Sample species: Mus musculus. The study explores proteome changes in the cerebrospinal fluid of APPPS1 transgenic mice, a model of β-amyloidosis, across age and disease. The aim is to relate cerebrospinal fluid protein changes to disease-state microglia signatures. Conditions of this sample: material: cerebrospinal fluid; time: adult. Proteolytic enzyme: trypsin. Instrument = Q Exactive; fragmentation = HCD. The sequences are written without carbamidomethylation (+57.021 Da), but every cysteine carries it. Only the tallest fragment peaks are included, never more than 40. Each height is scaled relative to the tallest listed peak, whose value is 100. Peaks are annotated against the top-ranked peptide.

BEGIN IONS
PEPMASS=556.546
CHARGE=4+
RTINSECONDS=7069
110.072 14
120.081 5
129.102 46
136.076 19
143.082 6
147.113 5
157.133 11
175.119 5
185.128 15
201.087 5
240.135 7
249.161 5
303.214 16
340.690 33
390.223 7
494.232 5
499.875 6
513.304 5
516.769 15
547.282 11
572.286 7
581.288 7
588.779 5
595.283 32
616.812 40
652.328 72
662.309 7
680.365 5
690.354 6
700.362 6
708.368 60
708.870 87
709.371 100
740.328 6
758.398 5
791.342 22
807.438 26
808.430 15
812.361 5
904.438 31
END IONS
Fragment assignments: 110.07: immonium H | 129.10: y1-H2O | 143.08: internal-AA | 147.11: y1 | 157.13: internal-LA-CO | 185.13: internal-LA | 201.09: internal-AE | 303.21: y2 | 494.23: internal-LHDQ | 516.77: y8²⁺ | 547.28: y4 | 572.29: y9-H2O²⁺ | 581.29: y9²⁺ | 595.28: b5 | 616.81: y10²⁺ | 652.33: y11²⁺ | 662.31: y5 | 690.35: b6-H2O | 700.36: y12-NH3²⁺ | 708.37: b6 | 708.87: y12²⁺ | 709.37: y12²⁺+i | 758.40: y13²⁺ | 807.44: b7 | 904.44: y7
Proposed peptide: TLHDQLVLAAEKLEDEDRK
Chance of being right: 99%
Could also be: none close
Modified residues: none | Molecular formula: C95H159N27O34 | Theoretical neutral mass: 2222.1543 Da | Bond coverage: 12 of 18 | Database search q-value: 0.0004 | From protein: Angiotensinogen (Agt, P11859) | Position in protein: 74-92 | Organism: Mus musculus | Neutral mass: 2222.155 Da